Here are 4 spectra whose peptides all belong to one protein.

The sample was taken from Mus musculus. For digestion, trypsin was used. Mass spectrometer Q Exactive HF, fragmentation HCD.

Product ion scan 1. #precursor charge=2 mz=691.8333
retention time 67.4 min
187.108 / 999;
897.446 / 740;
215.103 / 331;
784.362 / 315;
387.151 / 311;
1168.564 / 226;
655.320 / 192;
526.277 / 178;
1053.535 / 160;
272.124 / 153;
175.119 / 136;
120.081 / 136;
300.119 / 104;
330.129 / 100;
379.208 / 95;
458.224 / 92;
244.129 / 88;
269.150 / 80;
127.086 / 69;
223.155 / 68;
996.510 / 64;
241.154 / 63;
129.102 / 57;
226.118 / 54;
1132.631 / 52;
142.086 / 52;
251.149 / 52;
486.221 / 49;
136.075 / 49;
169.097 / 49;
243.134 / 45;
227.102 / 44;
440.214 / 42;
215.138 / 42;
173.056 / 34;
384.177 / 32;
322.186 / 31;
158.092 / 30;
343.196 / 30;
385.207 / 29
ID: DVDGVLEEFGFR (confidence 99%)
Fragment ions: [(120.081, "immonium F"), (158.092, "y1-NH3"), (173.056, "DG internal"), (175.119, "y1"), (187.108, "a2"), (215.103, "b2"), (215.138, "LE-CO internal"), (243.134, "LE internal"), (272.124, "VDG internal"), (322.186, "y2"), (330.129, "b3"), (379.208, "y3"), (385.207, "DGVL internal"), (387.151, "b4"), (458.224, "a5"), (486.221, "b5"), (526.277, "y4"), (655.320, "y5"), (784.362, "y6"), (897.446, "y7"), (996.510, "y8"), (1053.535, "y9"), (1168.564, "y10")]

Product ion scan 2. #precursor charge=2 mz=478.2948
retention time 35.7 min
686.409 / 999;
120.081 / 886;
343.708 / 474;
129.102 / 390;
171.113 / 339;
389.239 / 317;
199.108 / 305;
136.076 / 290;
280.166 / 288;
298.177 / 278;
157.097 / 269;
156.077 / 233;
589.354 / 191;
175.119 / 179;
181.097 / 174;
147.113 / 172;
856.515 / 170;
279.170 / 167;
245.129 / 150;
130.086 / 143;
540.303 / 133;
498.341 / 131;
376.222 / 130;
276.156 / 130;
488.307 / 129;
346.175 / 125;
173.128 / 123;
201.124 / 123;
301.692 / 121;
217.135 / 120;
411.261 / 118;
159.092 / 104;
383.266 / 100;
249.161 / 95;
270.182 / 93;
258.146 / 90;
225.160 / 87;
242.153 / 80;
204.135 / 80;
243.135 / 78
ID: VGLPTVLEK (confidence 99%)
Fragment ions: [(129.102, "a2"), (130.086, "y1-NH3"), (147.113, "y1"), (157.097, "b2"), (171.113, "GL internal"), (173.128, "TV-CO internal"), (181.097, "PT-H2O internal"), (199.108, "PT internal"), (201.124, "TV internal"), (243.135, "LE internal"), (258.146, "y2-H2O"), (270.182, "b3"), (276.156, "y2"), (280.166, "PTV-H2O internal"), (298.177, "PTV internal"), (343.708, "y6^2+"), (389.239, "y3"), (411.261, "LPTV internal"), (488.307, "y4"), (540.303, "PTVLE internal"), (589.354, "y5"), (686.409, "y6"), (856.515, "y8")]

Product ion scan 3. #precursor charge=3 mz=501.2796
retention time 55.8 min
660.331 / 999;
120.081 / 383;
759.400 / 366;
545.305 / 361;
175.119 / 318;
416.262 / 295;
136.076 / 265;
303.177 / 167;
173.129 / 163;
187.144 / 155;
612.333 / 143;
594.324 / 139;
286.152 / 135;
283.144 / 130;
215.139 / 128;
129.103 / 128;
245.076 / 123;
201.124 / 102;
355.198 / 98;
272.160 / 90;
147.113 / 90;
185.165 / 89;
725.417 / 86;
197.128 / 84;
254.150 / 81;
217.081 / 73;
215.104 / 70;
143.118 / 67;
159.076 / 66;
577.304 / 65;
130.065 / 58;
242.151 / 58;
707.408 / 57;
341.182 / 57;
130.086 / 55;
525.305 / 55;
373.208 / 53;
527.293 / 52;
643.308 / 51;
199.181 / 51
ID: TGLTLGSLVDEIQR (confidence 99%)
Fragment ions: [(159.076, "b2"), (173.129, "SL-CO internal"), (175.119, "y1"), (187.144, "LT-CO internal"), (197.128, "LT-H2O internal"), (201.124, "SL internal"), (215.104, "VD internal"), (215.139, "LT internal"), (217.081, "DE-CO internal"), (242.151, "IQ internal"), (245.076, "DE internal"), (254.150, "b3-H2O"), (272.160, "b3"), (286.152, "y2-NH3"), (303.177, "y2"), (355.198, "b4-H2O"), (373.208, "b4"), (416.262, "y3"), (525.305, "b6-H2O"), (527.293, "y4-H2O"), (545.305, "y4"), (612.333, "b7-H2O"), (643.308, "y5-NH3"), (660.331, "y5"), (725.417, "b8-H2O"), (759.400, "y6")]

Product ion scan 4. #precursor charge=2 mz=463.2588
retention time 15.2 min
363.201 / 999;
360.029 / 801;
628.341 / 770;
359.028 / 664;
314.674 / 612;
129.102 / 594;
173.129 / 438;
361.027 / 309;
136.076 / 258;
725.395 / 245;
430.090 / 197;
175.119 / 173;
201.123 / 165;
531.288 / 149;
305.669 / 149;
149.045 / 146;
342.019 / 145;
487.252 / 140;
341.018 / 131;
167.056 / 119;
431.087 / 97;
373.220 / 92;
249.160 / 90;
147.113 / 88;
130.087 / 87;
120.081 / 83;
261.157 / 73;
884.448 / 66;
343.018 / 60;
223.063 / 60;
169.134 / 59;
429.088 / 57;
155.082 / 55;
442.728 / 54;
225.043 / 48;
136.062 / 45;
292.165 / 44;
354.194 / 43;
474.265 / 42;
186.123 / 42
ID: SLPPGTPTR (confidence 99%)
Fragment ions: [(155.082, "PG internal"), (173.129, "a2"), (175.119, "y1"), (201.123, "b2"), (305.669, "y6-H2O^2+"), (314.674, "y6^2+"), (354.194, "y7-H2O^2+"), (363.201, "y7^2+"), (373.220, "y3"), (474.265, "y4"), (531.288, "y5"), (628.341, "y6"), (725.395, "y7")]

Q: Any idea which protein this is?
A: Peroxisomal bifunctional enzyme (Ehhadh, Q9DBM2).

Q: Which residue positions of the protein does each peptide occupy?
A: TGLTLGSLVDEIQR (70-83), DVDGVLEEFGFR (499-510), SLPPGTPTR (538-546), VGLPTVLEK (665-673).

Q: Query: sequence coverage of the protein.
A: They cover 44 of 718 residues (6%).